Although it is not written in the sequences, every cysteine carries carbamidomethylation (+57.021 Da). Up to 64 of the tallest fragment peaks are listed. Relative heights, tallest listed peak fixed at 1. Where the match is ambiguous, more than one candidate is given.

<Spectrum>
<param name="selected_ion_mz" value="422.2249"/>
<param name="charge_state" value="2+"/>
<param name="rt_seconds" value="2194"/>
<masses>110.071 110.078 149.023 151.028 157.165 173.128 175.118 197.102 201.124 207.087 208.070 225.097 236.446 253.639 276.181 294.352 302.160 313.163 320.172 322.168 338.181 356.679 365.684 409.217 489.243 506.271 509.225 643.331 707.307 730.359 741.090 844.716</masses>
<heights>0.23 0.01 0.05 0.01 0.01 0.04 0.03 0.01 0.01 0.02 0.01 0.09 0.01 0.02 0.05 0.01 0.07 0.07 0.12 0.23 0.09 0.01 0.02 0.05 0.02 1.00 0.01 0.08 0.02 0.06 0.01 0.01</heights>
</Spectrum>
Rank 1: LSHPAYR
Estimated confidence: 99%
Modifications: none | Elemental formula: C38H58N12O10 | Theoretical neutral mass: 842.4399 Da | Precursor error: -5.5 ppm | Cleavages seen: 6 of 6
Ions assigned:
110.071  immonium H
173.128  a2
175.118  y1
197.102  SH-CO internal
201.124  b2
207.087  SH-H2O internal
225.097  SH internal
253.639  b5^2+
320.172  b3-H2O
322.168  y5^2+
338.181  b3
356.679  y6-H2O^2+
365.684  y6^2+
409.217  y3
489.243  y4-NH3
506.271  b5
643.331  y5
730.359  y6

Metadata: Organism of origin: Homo sapiens. Precursors were fragmented using HCD.